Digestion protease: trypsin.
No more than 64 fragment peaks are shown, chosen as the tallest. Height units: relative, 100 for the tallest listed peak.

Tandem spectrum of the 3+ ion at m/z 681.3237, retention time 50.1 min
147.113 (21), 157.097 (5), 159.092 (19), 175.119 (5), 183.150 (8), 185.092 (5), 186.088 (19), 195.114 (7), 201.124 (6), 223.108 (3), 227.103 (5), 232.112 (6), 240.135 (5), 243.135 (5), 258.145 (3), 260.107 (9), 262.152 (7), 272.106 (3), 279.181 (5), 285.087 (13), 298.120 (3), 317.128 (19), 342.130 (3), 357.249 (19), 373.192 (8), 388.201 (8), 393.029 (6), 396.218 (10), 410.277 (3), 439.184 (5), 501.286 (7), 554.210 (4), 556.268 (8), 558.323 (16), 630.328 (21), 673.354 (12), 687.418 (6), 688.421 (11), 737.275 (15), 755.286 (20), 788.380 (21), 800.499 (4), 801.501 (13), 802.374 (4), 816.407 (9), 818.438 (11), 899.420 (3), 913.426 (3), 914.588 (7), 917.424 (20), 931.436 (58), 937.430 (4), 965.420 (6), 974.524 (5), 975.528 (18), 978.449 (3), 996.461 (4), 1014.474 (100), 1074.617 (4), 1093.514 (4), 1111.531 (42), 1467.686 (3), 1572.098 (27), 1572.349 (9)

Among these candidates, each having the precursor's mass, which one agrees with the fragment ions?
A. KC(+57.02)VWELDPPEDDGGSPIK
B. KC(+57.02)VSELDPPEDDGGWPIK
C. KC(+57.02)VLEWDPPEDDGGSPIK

Choose C, KC(+57.02)VLEWDPPEDDGGSPIK.

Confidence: confident
Annotated peaks:
| m/z | ion |
|---|---|
| 147.113 | y1 |
| 357.249 | y3 |
| 558.323 | y6 |
| 673.354 | y7 |
| 788.380 | y8 |
| 917.424 | y9 |
| 1014.474 | y10 |
| 1111.531 | y11 |
| 556.268 | y11²⁺ |
| 388.201 | b3 |
| 501.286 | b4 |
| 630.328 | b5 |
| 816.407 | b6 |
| 931.436 | b7 |
| 996.461 | y10-H2O |
| 1093.514 | y11-H2O |
| 272.106 | b2-NH3 |
| 913.426 | b7-H2O |
| 157.097 | int(SP-CO) |
| 185.092 | int(SP) |
| 195.114 | int(PP) |
| 227.103 | int(PE) |
| 232.112 | int(C(+57.02)V-CO) |
| 243.135 | int(LE) |
| 260.107 | int(C(+57.02)V) |
| 342.130 | int(PED) |
| 373.192 | int(C(+57.02)VL) |
| 439.184 | int(DPPE) |
| 554.210 | int(PPEDD) |
| 159.092 | Imm-W |